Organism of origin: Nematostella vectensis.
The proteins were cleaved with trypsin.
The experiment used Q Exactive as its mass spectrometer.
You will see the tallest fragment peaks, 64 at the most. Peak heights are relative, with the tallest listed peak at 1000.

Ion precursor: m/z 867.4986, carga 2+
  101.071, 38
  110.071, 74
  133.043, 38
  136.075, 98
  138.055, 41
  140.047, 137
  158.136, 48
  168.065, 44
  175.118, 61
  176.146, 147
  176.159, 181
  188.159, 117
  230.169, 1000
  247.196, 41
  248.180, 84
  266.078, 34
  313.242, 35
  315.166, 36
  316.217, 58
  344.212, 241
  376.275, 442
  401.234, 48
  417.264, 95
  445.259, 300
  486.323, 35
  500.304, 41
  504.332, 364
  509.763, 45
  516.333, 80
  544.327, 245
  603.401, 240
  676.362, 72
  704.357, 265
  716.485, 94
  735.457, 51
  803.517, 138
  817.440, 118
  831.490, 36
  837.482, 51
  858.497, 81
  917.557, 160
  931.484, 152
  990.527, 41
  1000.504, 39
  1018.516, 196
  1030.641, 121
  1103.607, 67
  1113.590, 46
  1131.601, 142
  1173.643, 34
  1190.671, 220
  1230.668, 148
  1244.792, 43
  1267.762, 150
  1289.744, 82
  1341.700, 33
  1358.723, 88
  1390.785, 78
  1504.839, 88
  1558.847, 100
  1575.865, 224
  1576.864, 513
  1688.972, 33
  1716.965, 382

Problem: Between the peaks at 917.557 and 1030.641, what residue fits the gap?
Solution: The separation is 113.084, consistent with leucine or isoleucine (L/I) at residue mass 113.084.

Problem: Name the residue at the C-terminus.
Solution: It is lysine (K).

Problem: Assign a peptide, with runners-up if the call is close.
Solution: (tmt)-NTVC(cam)LNSLVQK(tmt) - almost certain

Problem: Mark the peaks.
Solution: imm(Q) 101.071, imm(C(cam)) 133.043, whole tag 230.169, int. LNS 315.166, a1 316.217, b1 344.212, y1 376.275, a2 417.264, b2 445.259, y2-H2O 486.323, y2 504.332, a3 516.333, b3 544.327, y3 603.401, a4 676.362, b4 704.357, y4 716.485, y5 803.517, b5 817.440, prec-H2O^2+ 858.497, y6 917.557, b6 931.484, a7 990.527, b7-H2O 1000.504, b7 1018.516, y7 1030.641, a8 1103.607, b8-H2O 1113.590, b8 1131.601, y8-NH3 1173.643, y8 1190.671, b9 1230.668, y9 1289.744, b10-NH3 1341.700, b10 1358.723, y10 1390.785

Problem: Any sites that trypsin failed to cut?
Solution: Missed sites: 0.

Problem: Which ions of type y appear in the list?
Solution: y1, y2, y3, y4, y5, y6, y7, y8, y9 and y10.